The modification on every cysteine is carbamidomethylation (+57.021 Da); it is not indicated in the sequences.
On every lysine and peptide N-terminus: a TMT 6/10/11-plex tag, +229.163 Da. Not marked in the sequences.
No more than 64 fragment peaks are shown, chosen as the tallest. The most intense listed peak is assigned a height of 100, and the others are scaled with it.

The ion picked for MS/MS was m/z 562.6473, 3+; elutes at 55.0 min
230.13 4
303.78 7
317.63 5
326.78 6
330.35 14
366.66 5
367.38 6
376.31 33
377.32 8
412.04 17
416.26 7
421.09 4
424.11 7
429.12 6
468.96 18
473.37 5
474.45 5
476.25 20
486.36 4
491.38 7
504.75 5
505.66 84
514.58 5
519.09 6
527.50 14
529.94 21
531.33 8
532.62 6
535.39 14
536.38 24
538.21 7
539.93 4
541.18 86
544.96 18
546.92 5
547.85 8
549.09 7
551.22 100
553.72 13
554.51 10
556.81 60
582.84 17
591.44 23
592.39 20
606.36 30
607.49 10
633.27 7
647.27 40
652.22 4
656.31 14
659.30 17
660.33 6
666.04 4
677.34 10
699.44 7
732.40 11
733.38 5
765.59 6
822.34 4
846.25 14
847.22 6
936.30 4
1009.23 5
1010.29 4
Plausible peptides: {"QQFVNYATEK": "99%"}
Chemical formula: C71[13C]8H122N16[15N]2O22
Calculated mass: 1684.9190 Da
Backbone bonds with an ion: 7 of 9
Species: Homo sapiens
Neutral mass: 1684.920 Da
Order not shown by the fragments: Q1-Q2, N5-Y6
Ions assigned:
m/z 376.31: y1
m/z 606.36: y3
m/z 303.78: y3²⁺
m/z 677.34: y4
m/z 527.50: y7²⁺
m/z 486.36: b2
m/z 633.27: b3
m/z 732.40: b4
m/z 505.66: b6²⁺
m/z 541.18: b7²⁺
m/z 591.44: b8²⁺
m/z 659.30: y4-H2O
m/z 468.96: y6-H2O²⁺
m/z 647.27: b9-H2O²⁺ or b9-NH3²⁺
m/z 556.81: prec-H2O³⁺
m/z 377.32: y1 iso1
m/z 607.49: y3 iso1
m/z 733.38: b4 iso1

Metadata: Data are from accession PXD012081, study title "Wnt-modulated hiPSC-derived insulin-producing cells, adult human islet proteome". The sample was sourced from Homo sapiens. Conditions of this sample: run type: fraction series; material: hiPSC-derived pancreatic endocrine cells and adult pancreatic islets (mixed in TMT pool); extract: basic pH reversed-phase peptide fraction. Enzyme: trypsin. Acquisition: CID on Orbitrap Fusion. Fragment tolerance: 0.5 m/z.